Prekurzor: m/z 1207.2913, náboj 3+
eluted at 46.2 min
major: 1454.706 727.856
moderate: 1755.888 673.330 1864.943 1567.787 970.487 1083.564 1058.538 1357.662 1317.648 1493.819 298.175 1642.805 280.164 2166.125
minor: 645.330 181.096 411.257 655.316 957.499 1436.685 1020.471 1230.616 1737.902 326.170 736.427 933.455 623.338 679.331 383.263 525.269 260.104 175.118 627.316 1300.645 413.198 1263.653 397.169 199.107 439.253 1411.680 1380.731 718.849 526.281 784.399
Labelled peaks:
175.118	y1
181.096	internal-PT-H2O
199.107	internal-PT
260.104	b2
280.164	internal-SPL-H2O
298.175	internal-SPL
326.170	internal-PLD
397.169	internal-PPSD
411.257	internal-LSPL
413.198	internal-SPLD
439.253	internal-PLDI
623.338	internal-PLSPLD
655.316	b7-H2O
673.330	b7
679.331	y12++
718.849	y13-H2O++
727.856	y13++
784.399	y14++
933.455	b9
957.499	y8
1020.471	b10
1058.538	y9
1230.616	b12
1317.648	b13
1357.662	y12
1436.685	y13-H2O
1454.706	y13
1567.787	y14
1642.805	b16
1737.902	b17-H2O
1755.888	b17
1864.943	y17
2166.125	b21
Sequence: MQIGSGVPYSPLSPLDIPTVIPPSDTPQSEVLER (90%)
Modified residues: none
Formula: C161H259N39O53S
Mass error: +0.8 ppm
Bond coverage: 14 of 33
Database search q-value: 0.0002
Source protein: SUPPRESSOR-OF-WHITE-APRICOT/SURP RNA-binding domain containing protein 1 (SWAP1, O49570)
Protein positions: 506-539
Neutral mass: 3618.852 Da
Order not fixed by the main ion series: M1-Q2, I3-V7, P8-Y9, P11-L12, P14-D16, P18-V20, P23-D25, P27-E33

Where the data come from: Source organism: Arabidopsis thaliana. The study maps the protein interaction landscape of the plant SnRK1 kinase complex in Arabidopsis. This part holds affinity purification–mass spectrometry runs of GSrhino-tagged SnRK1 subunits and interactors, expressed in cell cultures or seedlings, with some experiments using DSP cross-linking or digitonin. The protease here was trypsin.